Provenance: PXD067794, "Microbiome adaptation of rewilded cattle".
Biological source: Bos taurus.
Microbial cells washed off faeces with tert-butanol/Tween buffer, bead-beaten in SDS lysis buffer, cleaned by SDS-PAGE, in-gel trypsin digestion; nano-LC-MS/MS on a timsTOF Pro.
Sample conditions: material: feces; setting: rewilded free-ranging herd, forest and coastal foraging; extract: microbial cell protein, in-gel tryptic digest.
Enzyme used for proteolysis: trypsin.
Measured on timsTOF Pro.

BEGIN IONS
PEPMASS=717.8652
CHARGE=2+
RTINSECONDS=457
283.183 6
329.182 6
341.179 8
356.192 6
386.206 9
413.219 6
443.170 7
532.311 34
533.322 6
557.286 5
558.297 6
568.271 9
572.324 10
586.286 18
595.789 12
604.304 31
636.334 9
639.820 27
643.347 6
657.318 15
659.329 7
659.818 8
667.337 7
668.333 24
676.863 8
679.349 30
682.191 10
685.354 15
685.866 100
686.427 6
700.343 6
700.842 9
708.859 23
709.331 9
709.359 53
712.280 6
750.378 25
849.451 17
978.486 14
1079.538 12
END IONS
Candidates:
* KAEQEVEQW[Dioxidation]KK [30%]
Neutral mass: 1433.716 Da
Peak labels: [(329.182, "b3"), (568.271, "b5-H2O"), (586.286, "b5"), (604.304, "y4-NH3"), (667.337, "b6-H2O"), (668.333, "b6-NH3"), (685.354, "b6"), (708.859, "prec-H2O^2"), (709.359, "prec-NH3^2"), (750.378, "y5"), (849.451, "y6"), (978.486, "y7")]